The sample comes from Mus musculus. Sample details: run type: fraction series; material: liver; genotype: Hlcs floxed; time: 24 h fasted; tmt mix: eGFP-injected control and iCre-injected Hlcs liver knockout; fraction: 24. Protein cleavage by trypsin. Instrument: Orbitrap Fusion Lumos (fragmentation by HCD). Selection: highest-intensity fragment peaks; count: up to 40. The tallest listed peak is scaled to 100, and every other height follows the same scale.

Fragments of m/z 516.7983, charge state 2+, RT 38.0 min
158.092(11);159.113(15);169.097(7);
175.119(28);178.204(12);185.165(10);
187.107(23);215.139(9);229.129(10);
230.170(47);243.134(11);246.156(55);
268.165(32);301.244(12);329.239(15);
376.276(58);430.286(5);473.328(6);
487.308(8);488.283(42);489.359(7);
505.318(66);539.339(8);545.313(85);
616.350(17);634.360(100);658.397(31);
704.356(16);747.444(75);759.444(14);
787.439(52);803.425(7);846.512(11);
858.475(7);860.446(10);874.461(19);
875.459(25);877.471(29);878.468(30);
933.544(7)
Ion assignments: y1 +R (175.119); y2 +A (246.156); y4 +LE (488.283); y6 +TD (704.356); b1 +(tmt)-V (329.239); b2 +T (430.286); b3 +D (545.313); b4 +L (658.397); b5 +E (787.439); b6 +A (858.475); y1-NH3 (158.092); y2-NH3 (229.129); a1 (301.244); a5 (759.444); whole tag (230.170)
Top hit: (tmt)-VTDLEAR
Estimated confidence: confident
Could also be: none found
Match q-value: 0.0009; Precursor neutral mass: 1031.582 Da